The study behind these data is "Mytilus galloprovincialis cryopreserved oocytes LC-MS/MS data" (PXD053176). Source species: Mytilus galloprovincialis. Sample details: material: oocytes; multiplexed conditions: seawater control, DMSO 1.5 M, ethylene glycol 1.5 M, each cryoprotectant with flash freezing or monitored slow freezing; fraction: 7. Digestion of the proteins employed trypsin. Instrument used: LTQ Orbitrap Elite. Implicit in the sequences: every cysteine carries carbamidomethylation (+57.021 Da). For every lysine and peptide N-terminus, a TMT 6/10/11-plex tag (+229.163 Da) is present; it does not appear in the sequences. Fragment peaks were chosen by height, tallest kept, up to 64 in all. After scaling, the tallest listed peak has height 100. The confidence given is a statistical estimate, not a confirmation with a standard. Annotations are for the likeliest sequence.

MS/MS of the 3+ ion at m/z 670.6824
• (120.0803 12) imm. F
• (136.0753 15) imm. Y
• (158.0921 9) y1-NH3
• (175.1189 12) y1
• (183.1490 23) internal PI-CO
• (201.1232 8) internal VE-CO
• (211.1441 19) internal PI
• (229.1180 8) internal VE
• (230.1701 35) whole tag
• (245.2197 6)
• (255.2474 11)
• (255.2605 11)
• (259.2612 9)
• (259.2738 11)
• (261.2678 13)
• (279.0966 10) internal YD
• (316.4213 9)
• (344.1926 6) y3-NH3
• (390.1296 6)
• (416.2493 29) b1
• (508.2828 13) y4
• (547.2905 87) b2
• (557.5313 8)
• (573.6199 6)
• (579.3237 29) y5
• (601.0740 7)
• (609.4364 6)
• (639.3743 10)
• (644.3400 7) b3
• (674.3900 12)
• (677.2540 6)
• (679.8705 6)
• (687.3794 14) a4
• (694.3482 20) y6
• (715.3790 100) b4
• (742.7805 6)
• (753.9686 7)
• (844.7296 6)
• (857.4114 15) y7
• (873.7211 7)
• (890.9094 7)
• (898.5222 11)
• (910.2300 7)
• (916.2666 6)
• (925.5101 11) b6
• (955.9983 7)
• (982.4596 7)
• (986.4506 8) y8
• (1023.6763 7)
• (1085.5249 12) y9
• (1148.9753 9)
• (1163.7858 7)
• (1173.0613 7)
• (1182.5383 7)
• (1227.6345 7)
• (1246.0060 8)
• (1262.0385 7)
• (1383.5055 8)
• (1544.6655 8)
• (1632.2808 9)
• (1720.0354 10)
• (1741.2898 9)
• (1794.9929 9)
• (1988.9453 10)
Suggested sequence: WMPAPIVEYDAFSVR [99%]
Theoretical neutral mass: 2009.0284 Da; Precursor error: -1.5 ppm; Cleavages seen: 11 of 14; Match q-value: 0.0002; Protein's organism: Mytilus galloprovincialis; Order taken from the database: P5-I6, F12-V14